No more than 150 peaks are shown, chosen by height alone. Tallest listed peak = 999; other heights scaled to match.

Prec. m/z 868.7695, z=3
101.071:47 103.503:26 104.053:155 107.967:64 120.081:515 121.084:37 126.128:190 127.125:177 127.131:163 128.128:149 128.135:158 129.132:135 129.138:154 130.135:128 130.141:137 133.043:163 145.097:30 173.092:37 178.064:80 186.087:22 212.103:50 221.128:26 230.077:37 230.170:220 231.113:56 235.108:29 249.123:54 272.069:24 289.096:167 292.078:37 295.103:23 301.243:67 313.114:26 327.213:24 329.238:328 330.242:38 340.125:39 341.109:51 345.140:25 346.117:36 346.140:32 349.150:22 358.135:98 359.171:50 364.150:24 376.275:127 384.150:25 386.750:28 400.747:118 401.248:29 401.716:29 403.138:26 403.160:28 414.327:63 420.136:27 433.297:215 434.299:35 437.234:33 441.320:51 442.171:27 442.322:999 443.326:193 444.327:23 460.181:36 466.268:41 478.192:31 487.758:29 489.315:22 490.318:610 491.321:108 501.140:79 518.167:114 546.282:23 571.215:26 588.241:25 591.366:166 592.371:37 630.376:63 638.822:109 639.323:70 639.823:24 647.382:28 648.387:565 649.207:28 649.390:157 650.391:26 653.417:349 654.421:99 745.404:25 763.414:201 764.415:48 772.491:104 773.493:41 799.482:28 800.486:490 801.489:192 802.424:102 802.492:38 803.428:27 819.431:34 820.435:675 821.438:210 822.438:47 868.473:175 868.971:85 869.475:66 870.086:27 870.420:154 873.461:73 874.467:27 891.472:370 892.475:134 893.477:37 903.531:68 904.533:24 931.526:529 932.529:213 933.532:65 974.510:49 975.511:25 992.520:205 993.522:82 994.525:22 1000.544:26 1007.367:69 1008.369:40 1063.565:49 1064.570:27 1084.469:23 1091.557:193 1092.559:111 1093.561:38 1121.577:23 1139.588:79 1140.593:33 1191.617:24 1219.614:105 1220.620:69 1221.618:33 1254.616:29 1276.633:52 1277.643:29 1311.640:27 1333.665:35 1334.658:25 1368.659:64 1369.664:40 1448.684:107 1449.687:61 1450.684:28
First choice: (tmt)-VIPNFM(ox)C(cam)QGGDFTAGN(deam)GTGGK(tmt) selected as M+1 - 90%
Modifications: a TMT 6/10/11-plex tag on the N-terminus, oxidation on M6, carbamidomethylation on C7, deamidation on N16 and a TMT 6/10/11-plex tag on K21; Intensity explained: 73%; Residues whose order the peaks leave open: P3-N4, M6-Q8
Interpreted peaks:
  442.322 b(2)
  820.435 y(7)
  490.318 y(3)
  648.387 y(5)
  120.081 immonium F
  800.486 b(5)
  891.472 y(8)
  653.417 b(4)
  329.238 b(1)
  230.170 cleaved tag
  433.297 y(2)
  821.438 y(7) isotope
  992.520 y(9)
  763.414 y(6)
  443.326 b(2) isotope
  801.489 b(5) isotope
  126.128 tag reporter
  127.125 tag reporter
  289.096 internal C(cam)Q
  591.366 y(4)
  127.131 tag reporter
  133.043 immonium C(cam)
  128.135 tag reporter
  649.390 y(5) isotope
  104.053 immonium M
  129.138 tag reporter
  128.128 tag reporter
  130.141 tag reporter
  129.132 tag reporter
  892.475 y(8) isotope
  130.135 tag reporter
  376.275 y(1)
  491.321 y(3) isotope
  772.491 a(5)
  802.424 y(7)-H2O
  654.421 b(4) isotope
  358.135 internal QGGD
  993.522 y(9) isotope
  1139.588 y(10)
  873.461 y(8)-H2O
  301.243 a(1)
  1368.659 y(13)
  414.327 a(2)
  630.376 y(5)-H2O
  231.113 internal FT-H2O
  249.123 internal FT
  359.171 internal PNF
  212.103 internal PN
  974.510 y(9)-H2O
  764.415 y(6) isotope
  101.071 immonium Q
  822.438 y(7) 2nd isotope
  773.493 a(5) isotope
  1369.664 y(13) isotope
  802.492 b(5) 2nd isotope
  330.242 b(1) isotope
  230.077 internal GGD
  893.477 y(8) 2nd isotope
  173.092 internal TA
  592.371 y(4) isotope
  121.084 immonium F isotope
  346.117 internal C(cam)QG
  434.299 y(2) isotope
  1140.593 y(10) isotope
  437.234 y(8)-H2O++
  346.140 internal DFT-H2O
  145.097 internal TA-CO
  1254.616 y(11)
  487.758 y(9)-H2O++
  401.716 y(7)-H2O++
  803.428 y(7)-H2O isotope
  874.467 y(8)-H2O isotope
  1311.640 y(12)
  221.128 internal FT-CO
  650.391 y(5) 2nd isotope
  403.138 internal C(cam)QGG
  975.511 y(9)-H2O isotope
  345.140 internal TAGN(deam)
  745.404 y(6)-H2O
  364.150 internal DFT
  1121.577 y(10)-H2O
  444.327 b(2) 2nd isotope
  994.525 y(9) 2nd isotope
  186.087 internal QG

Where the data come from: The analysed material came from Eriocheir sinensis. Conditions of this sample: material: androgenic gland. Proteins were proteolysed with trypsin. Which instrument and fragmentation? Q Exactive HF and HCD.